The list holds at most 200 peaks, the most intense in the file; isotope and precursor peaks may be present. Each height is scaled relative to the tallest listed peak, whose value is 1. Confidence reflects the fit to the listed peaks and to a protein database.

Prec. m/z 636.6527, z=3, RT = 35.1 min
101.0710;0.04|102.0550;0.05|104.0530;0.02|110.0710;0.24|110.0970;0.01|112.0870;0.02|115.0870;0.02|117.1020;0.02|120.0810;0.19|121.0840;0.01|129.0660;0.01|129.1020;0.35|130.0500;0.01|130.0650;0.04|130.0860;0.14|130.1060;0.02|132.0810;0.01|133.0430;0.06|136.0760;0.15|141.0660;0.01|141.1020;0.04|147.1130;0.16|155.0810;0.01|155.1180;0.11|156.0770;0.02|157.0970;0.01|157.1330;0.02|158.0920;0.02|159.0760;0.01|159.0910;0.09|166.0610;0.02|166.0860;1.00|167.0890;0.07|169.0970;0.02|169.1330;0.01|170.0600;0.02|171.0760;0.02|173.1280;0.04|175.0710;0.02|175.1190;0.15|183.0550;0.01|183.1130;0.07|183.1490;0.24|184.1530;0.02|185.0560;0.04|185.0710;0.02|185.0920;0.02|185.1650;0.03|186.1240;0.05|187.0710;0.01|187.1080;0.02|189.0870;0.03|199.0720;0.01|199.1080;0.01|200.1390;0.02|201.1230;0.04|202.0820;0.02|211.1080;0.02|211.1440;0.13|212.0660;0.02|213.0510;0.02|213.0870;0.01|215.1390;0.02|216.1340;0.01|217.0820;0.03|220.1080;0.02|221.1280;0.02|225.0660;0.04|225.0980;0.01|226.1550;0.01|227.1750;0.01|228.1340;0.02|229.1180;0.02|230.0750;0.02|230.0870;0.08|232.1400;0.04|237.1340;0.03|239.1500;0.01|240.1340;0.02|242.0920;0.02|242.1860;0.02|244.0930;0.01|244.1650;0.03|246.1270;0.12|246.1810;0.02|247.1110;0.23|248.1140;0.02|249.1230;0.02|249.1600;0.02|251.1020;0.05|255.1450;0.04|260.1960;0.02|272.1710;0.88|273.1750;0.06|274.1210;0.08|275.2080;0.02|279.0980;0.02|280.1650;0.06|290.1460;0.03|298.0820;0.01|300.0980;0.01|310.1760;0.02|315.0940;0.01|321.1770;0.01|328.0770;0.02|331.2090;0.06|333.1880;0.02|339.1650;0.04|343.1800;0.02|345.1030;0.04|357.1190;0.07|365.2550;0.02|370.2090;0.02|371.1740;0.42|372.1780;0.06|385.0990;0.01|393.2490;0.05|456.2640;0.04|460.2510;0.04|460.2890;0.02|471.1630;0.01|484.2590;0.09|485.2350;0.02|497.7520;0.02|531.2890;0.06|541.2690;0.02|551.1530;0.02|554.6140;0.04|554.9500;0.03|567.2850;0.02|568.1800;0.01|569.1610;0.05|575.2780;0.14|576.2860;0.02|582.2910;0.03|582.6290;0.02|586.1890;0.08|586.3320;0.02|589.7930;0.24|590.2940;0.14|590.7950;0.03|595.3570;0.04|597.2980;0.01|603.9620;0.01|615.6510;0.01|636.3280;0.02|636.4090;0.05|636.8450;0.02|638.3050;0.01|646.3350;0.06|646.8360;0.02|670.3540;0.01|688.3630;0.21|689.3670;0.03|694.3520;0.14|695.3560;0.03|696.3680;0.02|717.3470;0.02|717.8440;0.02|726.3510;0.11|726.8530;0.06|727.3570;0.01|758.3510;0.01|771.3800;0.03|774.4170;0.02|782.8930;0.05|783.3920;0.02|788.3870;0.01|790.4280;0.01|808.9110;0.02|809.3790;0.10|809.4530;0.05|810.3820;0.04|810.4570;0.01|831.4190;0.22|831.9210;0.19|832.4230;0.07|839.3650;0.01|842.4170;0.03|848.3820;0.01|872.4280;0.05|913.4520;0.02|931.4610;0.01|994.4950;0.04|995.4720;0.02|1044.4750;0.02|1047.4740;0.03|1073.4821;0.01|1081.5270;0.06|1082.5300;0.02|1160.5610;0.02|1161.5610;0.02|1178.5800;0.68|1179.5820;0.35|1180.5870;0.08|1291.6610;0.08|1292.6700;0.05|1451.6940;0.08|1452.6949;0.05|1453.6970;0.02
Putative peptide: VM[+15.9949]PIC[+57.0215]LPSK[+57.0215]DYAEVGR
Estimated confidence: strong
Other contenders: none in contention
Modified residues: oxidation on M2, carbamidomethylation on C5 and carbamidomethylation on K9
Formula: C82H134N22O26S2
Theoretical neutral mass: 1906.9281 Da
Error: +4.3 ppm
Explained intensity: 41%
Organism: Homo sapiens
Neutral mass: 1906.936 Da
Residues the ladder does not order: V1-M2
Identified fragments: 102.0550 E immonium | 104.0530 M immonium | 112.0870 R-NH3 immonium | 133.0430 C(cam) immonium | 136.0760 Y immonium | 158.0920 y1-NH3 | 175.1190 y1 | 183.1130 b2-CH4SO | 232.1400 y2 | 247.1110 b2 | 248.1140 b2 13C | 280.1650 b3-CH4SO | 331.2090 y3 | 339.1650 y6-NH3++ | 370.2090 PSK[+57.0215] internal | 371.1740 PIC[+57.0215] internal | 372.1780 PIC[+57.0215] internal 13C | 393.2490 b4-CH4SO | 460.2510 y4 | 484.2590 PIC[+57.0215]L internal | 485.2350 PSK[+57.0215]D internal | 497.7520 y8++ | 531.2890 y5 | 541.2690 y9++ | 554.6140 y14+++ | 554.9500 y14+++ 13C | 589.7930 y10++ | 590.2940 y10++ 13C | 590.7950 y10++ 13C2 | 646.3350 y11++ | 646.8360 y11++ 13C | 694.3520 y6 | 695.3560 y6 13C | 717.3470 y12-H2O++ | 717.8440 y12-H2O++ 13C | 726.3510 y12++ | 726.8530 y12++ 13C | 727.3570 y12++ 13C2 | 782.8930 y13++ | 783.3920 y13++ 13C | 809.3790 y7 | 810.3820 y7 13C | 831.4190 y14++ | 831.9210 y14++ 13C | 832.4230 y14++ 13C2 | 994.4950 y8 | 1081.5270 y9 | 1082.5300 y9 13C | 1160.5610 y10-H2O | 1161.5610 y10-H2O 13C | 1178.5800 y10 | 1179.5820 y10 13C | 1180.5870 y10 13C2 | 1291.6610 y11 | 1292.6700 y11 13C | 1451.6940 y12 | 1452.6949 y12 13C | 1453.6970 y12 13C2

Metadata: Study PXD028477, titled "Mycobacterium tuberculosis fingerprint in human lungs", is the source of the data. Species listed for the study: Homo sapiens and Mycobacterium tuberculosis H37Rv. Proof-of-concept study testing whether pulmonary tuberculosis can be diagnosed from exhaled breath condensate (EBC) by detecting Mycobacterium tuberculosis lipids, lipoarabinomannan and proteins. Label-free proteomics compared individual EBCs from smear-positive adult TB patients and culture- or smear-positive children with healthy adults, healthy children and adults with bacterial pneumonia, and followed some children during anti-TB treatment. Experimental condition: material: exhaled breath condensate; extract: total protein, trypsin digest. Protease used: trypsin. Source instrument: Q Exactive HF-X.